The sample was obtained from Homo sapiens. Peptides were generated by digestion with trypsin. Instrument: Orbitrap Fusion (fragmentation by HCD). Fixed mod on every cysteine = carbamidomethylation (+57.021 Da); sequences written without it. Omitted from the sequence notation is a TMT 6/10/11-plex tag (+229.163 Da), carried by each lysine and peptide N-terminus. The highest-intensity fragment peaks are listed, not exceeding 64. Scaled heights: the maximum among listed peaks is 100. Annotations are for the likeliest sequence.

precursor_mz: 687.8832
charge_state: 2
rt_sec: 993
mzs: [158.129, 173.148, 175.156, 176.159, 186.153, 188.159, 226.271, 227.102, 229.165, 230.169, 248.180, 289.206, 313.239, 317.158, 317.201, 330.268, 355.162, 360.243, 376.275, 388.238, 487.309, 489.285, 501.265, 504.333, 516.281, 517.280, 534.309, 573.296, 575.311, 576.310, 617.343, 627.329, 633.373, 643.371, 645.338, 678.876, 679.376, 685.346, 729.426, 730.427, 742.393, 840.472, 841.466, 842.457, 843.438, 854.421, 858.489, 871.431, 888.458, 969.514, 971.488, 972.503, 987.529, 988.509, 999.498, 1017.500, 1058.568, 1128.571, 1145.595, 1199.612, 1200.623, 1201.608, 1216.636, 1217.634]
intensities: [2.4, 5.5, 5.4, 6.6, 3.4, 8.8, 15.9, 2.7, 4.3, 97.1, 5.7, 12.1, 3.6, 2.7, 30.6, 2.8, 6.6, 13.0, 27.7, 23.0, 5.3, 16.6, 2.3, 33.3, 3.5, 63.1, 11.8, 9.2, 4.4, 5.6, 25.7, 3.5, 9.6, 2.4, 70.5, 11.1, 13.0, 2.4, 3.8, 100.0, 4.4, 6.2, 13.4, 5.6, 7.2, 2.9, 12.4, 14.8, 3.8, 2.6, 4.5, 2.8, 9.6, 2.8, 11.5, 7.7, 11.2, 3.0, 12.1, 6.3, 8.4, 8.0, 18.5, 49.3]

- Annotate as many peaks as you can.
  y1	376.28
y2	504.33
y3	633.37
y4	730.43
y5	858.49
y6	987.53
y7	1058.57
b1	317.20
b2	388.24
b3	517.28
b4	645.34
b5	742.39
b6	871.43
b7	999.50
y2-NH3	487.31
y5-H2O	840.47
y5-NH3	841.47
y6-H2O	969.51
b4-H2O	627.33
a1	289.21
a2	360.24
a3	489.29
a4	617.34
a6	843.44
prec-H2O++	678.88
prec-NH3++	679.38
internal PE	227.10
internal EQP	355.16
whole tag	230.17

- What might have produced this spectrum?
  1. SAEQPEQK, almost certain

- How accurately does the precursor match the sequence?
  Calculated m/z: 687.8851; error: -2.8 ppm.